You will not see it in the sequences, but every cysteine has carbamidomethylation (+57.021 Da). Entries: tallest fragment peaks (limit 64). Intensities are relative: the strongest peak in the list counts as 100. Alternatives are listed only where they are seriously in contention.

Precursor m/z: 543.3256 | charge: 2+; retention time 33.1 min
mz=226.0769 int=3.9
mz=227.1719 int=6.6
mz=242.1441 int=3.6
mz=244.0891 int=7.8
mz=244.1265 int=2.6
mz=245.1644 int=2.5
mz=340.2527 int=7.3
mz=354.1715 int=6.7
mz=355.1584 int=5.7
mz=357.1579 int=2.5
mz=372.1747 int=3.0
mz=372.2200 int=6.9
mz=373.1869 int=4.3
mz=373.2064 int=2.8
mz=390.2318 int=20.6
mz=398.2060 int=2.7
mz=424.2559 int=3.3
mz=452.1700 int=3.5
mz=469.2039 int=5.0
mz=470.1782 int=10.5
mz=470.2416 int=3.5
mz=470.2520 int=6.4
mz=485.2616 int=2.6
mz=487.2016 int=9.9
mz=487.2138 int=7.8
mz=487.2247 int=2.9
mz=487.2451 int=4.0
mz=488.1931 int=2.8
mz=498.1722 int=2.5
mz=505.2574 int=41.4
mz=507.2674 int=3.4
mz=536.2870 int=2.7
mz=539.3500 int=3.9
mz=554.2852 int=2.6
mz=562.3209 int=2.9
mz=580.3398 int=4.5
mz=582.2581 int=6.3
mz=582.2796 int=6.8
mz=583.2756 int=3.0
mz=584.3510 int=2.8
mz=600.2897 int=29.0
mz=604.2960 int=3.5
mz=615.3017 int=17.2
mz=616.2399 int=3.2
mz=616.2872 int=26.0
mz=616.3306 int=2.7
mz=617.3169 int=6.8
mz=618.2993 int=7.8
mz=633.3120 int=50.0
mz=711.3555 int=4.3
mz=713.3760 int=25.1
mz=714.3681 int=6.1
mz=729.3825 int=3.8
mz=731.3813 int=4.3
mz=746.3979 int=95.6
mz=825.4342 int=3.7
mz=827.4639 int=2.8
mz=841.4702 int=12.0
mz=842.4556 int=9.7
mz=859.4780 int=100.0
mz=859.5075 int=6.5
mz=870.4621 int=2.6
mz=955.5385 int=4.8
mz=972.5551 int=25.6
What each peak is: 227.17 b(2) | 244.09 int(QD) | 244.13 y(2)-H2O | 340.25 b(3) | 372.22 y(3)-H2O | 373.21 y(3)-NH3 | 390.23 y(3) | 470.25 int(LLQD) | 487.25 y(4)-H2O | 505.26 y(4) | 615.30 y(5)-H2O | 616.29 y(5)-NH3 | 633.31 y(5) | 729.38 y(6)-NH3 | 746.40 y(6) | 841.47 y(7)-H2O | 842.46 y(7)-NH3 | 859.48 y(7) | 955.54 y(8)-NH3 | 972.56 y(8)
Proposed peptides:
1. LLLLQDKDK	confident
Modified residues: none
Formula: C49H88N12O15
Share of listed intensity explained: 66%
Bonds covered: 6 of 8
Neutral mass: 1084.637 Da
Peptide ends: one end was not made by the enzyme

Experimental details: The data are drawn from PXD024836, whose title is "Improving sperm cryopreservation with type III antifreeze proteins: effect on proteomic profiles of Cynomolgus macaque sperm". Conditions of this sample: organism: Macaca fascicularis; material: sperm. The peptides result from digestion with trypsin. What were the spectra measured on? timsTOF Pro.